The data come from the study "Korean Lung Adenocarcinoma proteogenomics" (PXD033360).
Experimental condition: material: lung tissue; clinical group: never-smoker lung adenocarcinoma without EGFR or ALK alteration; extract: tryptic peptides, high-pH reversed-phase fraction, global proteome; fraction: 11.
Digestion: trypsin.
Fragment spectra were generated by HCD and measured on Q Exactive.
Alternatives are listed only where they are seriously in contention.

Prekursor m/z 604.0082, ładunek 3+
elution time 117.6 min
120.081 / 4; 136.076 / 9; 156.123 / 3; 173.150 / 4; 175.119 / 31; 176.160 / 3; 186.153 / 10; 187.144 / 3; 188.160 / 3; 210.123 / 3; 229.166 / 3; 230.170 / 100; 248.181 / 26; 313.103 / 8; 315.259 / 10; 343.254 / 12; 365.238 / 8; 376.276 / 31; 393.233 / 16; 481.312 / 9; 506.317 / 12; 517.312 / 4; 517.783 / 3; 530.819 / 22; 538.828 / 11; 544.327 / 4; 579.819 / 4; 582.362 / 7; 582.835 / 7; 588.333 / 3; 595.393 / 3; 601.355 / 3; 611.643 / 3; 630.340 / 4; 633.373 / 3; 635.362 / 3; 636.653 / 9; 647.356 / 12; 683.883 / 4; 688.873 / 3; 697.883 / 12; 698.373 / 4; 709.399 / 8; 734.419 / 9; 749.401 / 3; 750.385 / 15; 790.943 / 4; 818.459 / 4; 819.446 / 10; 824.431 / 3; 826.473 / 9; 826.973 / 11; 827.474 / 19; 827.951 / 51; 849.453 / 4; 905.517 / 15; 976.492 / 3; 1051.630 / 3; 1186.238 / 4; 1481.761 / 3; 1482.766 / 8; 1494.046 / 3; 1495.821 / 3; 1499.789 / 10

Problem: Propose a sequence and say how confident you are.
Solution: [+229.1629]-YLEN[+0.9840]GK[+229.1629]ETLQR - confident

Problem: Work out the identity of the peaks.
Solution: whole tag = 230.170 | y1 = 175.119 | y7^2 = 530.819 | b1 = 393.233 | b4 = 750.385 | b2 = 506.317 | b7^2 = 647.356 | b8^2 = 697.883 | imm Y = 136.076 | a1 = 365.238 | y10^2 = 709.399 | b6^2 = 582.835 | y4 = 517.312 | b10^2 = 818.459 | y8-NH3^2 = 579.819 | internal GK[+229.1629]E = 544.327 | b8-H2O^2 = 688.873 | y8^2 = 588.333 | b3 = 635.362

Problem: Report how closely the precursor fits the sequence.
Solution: Referenced to the computed m/z of 604.0085, the error is -0.6 ppm.

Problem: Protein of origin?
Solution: HLA class I histocompatibility antigen, A alpha chain (HLA-A, P04439), residues 195 to 205; number of other genes with the same peptide: 3.